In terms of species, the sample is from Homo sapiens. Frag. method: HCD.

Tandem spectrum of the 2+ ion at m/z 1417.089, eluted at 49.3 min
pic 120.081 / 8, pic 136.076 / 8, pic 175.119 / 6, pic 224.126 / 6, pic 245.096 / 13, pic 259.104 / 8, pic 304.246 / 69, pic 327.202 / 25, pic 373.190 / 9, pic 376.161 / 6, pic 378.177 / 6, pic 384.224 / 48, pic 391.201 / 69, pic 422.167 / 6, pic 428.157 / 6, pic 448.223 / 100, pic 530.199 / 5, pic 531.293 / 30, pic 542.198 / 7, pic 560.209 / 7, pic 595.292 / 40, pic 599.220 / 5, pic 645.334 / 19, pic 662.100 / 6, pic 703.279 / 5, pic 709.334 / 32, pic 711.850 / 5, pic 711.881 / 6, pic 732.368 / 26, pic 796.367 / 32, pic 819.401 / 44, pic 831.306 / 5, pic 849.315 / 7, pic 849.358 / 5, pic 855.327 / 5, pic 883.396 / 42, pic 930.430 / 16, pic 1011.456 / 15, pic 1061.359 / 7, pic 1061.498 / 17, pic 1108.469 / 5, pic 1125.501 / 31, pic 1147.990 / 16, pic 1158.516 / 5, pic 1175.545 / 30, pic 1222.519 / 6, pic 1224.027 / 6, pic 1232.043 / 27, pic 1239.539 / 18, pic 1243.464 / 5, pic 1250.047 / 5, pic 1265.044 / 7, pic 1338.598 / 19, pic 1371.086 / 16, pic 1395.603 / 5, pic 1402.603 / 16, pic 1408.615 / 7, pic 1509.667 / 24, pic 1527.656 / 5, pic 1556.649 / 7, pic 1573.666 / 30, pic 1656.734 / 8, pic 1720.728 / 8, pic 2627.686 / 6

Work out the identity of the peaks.
391.201: y3 +PM[+15.9949]K, 448.223: y4 +G, 595.292: y5 +F, 709.334: y6 +N, 796.367: y7 +S, 883.396: y8 +S, 1011.456: y9 +Q, 1125.501: y10 +N, 1239.539: y11 +N, 1402.603: y12 +Y, 1573.666: y14 +GN, 1720.728: y15 +F, 259.104: b3 +GSN, 327.202: y3-CH4SO, 373.190: y3-H2O, 384.224: y4-CH4SO, 531.293: y5-CH4SO, 645.334: y6-CH4SO, 732.368: y7-CH4SO, 819.401: y8-CH4SO, 1061.498: y10-CH4SO, 1108.469: y10-NH3, 1175.545: y11-CH4SO, 1222.519: y11-NH3, 1338.598: y12-CH4SO, 1509.667: y14-CH4SO, 1556.649: y14-NH3, 1656.734: y15-CH4SO, 560.209: b7-NH3, 703.279: b9-H2O, 1243.464: b13-NH3, 245.096: internal PM[+15.9949], 376.161: internal NFGG, 422.167: internal GSYN, 120.081: Imm-F, 136.076: Imm-Y

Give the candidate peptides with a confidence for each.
{"GSNFGGGGSYNDFGNYNNQSSNFGPM[+15.9949]K": "99%"}